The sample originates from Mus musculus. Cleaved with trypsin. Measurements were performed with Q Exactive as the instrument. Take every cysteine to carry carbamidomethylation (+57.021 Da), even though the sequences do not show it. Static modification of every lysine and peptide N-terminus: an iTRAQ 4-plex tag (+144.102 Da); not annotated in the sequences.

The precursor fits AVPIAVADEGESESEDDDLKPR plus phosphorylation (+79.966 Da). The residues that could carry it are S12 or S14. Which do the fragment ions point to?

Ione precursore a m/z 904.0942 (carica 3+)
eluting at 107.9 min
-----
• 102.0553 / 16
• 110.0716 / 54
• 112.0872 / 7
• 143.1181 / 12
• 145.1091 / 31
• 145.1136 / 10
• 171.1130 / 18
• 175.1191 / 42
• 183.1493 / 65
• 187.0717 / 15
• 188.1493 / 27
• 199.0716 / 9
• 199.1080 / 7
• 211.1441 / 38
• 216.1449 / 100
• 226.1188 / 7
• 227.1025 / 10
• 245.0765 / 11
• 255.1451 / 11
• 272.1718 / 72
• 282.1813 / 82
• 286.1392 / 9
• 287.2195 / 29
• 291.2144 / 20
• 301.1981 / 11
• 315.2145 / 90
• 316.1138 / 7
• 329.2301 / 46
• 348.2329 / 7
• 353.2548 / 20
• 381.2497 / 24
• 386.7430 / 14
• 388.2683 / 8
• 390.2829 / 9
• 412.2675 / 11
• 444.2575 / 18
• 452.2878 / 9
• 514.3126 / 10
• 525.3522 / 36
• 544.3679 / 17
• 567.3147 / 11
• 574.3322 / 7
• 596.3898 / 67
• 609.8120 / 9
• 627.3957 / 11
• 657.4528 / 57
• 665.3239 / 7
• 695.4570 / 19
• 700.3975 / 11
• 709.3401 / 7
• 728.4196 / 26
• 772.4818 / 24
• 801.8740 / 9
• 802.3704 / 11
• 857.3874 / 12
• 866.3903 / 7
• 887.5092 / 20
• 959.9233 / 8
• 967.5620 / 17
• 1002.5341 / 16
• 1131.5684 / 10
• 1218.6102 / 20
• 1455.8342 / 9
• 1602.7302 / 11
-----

Evidence: y9(2+) at 609.8120 and y9 at 1218.6102. Fits S12. Does not fit S14. The modified site is S12, giving AVPIAVADEGES[Phospho]ESEDDDLKPR.

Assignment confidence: strong, 95%
Annotated peaks: 102.06 -> Imm-E, 112.09 -> Imm-R-NH3, 143.12 -> AV-CO internal, 145.11 -> cleaved tag, 171.11 -> AV internal, 175.12 -> y1, 183.15 -> PI-CO internal, 187.07 -> AD internal, 188.15 -> a1, 211.14 -> PI internal, 216.14 -> b1, 245.08 -> DE internal, 255.15 -> y2-NH3, 272.17 -> y2, 282.18 -> PIA internal, 286.14 -> VAD internal, 287.22 -> a2, 315.21 -> b2, 316.11 -> ADE internal, 329.23 -> y4(2+), 381.25 -> VPIA internal, 386.74 -> y5(2+), 412.27 -> b3, 444.26 -> y6(2+), 452.29 -> PIAVA internal, 525.35 -> b4, 544.37 -> y3, 567.31 -> PIAVAD internal, 596.39 -> b5, 609.81 -> y9(2+), 657.45 -> y4, 665.32 -> y10-H2O(2+), 695.46 -> b6, 772.48 -> y5, 801.87 -> y13-H3PO4(2+), 802.37 -> y13-H3PO4(2+) M+1, 866.39 -> y14-H3PO4(2+), 887.51 -> y6, 1002.53 -> y7, 1131.57 -> y8, 1218.61 -> y9, 1602.73 -> y13-H3PO4